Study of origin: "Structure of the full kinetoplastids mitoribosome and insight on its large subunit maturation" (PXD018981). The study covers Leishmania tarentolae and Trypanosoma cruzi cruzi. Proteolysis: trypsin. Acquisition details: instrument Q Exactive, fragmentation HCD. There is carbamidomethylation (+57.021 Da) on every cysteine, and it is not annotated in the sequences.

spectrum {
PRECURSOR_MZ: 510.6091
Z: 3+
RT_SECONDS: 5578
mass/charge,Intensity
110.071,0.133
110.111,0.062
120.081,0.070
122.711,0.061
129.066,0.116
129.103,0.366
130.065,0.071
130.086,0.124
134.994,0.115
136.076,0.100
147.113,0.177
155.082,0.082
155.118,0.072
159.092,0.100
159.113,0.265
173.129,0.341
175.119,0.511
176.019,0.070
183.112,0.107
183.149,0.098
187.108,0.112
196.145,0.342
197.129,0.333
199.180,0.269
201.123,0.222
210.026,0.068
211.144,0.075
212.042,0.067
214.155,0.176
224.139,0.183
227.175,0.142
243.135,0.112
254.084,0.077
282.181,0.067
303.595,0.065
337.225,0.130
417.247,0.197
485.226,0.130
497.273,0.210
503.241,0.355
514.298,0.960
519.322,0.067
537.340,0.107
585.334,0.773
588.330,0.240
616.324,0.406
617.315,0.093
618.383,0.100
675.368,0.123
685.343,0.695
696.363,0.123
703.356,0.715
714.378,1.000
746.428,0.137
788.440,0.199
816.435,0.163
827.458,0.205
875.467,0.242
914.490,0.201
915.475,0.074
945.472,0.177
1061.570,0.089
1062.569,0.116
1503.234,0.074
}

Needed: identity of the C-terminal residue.
Arginine, R.

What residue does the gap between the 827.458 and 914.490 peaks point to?
The difference is 87.032, which corresponds to serine (S), residue mass 87.032.

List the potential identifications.
RGMGTLSIEAPLER
Est. probability: 99%

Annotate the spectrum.
714.38 -> y6+, 514.30 -> y4+, 585.33 -> y5+, 703.36 -> b7+, 685.34 -> b7-H2O+, 175.12 -> y1+, 616.32 -> b6+, 503.24 -> b5+, 173.13 -> LS-CO internal, 588.33 -> a6+, 201.12 -> LS internal, 497.27 -> y4-NH3+, 827.46 -> y7+, 914.49 -> y8+, 788.44 -> a8+, 417.25 -> y3+, 945.47 -> b9+, 816.44 -> b8+, 485.23 -> b5-H2O+, 696.36 -> y6-H2O+, 243.14 -> IE internal, 183.11 -> LS-H2O internal, 183.15 -> PL-CO internal, 211.14 -> PL internal, 282.18 -> APL internal

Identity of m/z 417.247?
m/z 417.247 is identified as y3+, representing the last 3 residues (LER), charge 1+.

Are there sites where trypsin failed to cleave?
1, namely after R1.